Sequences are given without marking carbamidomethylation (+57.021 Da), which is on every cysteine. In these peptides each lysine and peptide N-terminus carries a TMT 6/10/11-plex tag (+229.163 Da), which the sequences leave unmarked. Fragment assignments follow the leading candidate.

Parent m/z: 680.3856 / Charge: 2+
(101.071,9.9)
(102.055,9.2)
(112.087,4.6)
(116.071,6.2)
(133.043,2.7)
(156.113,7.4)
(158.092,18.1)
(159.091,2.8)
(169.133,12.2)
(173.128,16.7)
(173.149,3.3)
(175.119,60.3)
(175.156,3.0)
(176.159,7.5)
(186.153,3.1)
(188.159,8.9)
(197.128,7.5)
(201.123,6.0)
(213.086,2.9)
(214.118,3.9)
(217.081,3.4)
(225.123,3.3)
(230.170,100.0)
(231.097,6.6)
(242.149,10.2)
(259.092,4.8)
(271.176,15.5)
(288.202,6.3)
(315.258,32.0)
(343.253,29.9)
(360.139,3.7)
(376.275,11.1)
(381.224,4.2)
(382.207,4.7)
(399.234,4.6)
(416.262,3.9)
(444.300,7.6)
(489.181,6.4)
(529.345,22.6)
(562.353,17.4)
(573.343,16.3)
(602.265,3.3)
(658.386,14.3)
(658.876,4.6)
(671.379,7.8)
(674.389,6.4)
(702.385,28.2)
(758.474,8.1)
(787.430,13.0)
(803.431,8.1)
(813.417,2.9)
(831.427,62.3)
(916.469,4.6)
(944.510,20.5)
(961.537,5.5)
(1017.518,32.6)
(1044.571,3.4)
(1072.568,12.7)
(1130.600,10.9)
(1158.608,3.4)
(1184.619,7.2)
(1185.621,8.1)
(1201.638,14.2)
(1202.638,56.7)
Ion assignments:
101.071 Q immonium
102.055 E immonium
112.087 R-NH3 immonium
158.092 y1-NH3
175.119 y1
213.086 int. TE-H2O
230.170 whole tag
231.097 int. TE
242.149 int. LQ
259.092 int. EE
271.176 y2-NH3
288.202 y2
315.258 a1
343.253 b1
360.139 int. TEE
399.234 y3-NH3
416.262 y3
444.300 b2
489.181 int. TEEE
529.345 y4
573.343 b3
658.386 y5
671.379 precursor-H2O++
674.389 a4
702.385 b4
787.430 y6
803.431 a5
813.417 b5-H2O
831.427 b5
916.469 y7
944.510 b6
1017.518 y8
1044.571 a7
1072.568 b7
Putative peptide: ITEEELQLR
Assignment confidence: 0.99
Runners-up: -
Formula: C56[13C]4H103N14[15N]O20 | Monoisotopic mass: 1358.7608 Da | Mass error: -3.1 ppm | Backbone bonds with an ion: 8 of 8 | Precursor neutral mass: 1358.757 Da

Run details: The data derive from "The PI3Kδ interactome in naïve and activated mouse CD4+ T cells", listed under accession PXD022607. The sample was prepared from Mus musculus. The peptides come from proteins digested with trypsin. Mass spectrometer Q Exactive Plus, fragmentation HCD.